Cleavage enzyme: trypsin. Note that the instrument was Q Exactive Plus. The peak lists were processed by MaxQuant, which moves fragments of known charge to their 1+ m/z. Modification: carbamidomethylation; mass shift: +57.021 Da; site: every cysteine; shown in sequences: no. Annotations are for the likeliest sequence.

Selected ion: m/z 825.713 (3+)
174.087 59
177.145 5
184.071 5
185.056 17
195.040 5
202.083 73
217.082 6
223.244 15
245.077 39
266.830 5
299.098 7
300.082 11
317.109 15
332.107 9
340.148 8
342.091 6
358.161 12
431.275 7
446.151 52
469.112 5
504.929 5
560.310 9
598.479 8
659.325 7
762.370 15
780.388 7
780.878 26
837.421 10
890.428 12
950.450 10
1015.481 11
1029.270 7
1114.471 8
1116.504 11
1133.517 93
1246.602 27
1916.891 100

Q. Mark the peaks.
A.
431.275,y3+
560.310,y4+
762.370,y6+
890.428,y7+
1133.517,y9+
1246.602,y10+
659.325,y11++
780.388,y13++
1916.891,y16+
1015.481,y17++
202.083,b2+
317.109,b3+
446.151,b4+
1116.504,y9-NH3+
950.450,y16-NH3++
184.071,b2-H2O+
185.056,b2-NH3+
299.098,b3-H2O+
300.082,b3-NH3+
174.087,a2+
217.082,int DE-CO
245.077,int DE
332.107,int SDE
340.148,int DEI-H2O
358.161,int DEI

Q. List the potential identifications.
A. NSDEIDELNQAINEQSDEQRK, 0.99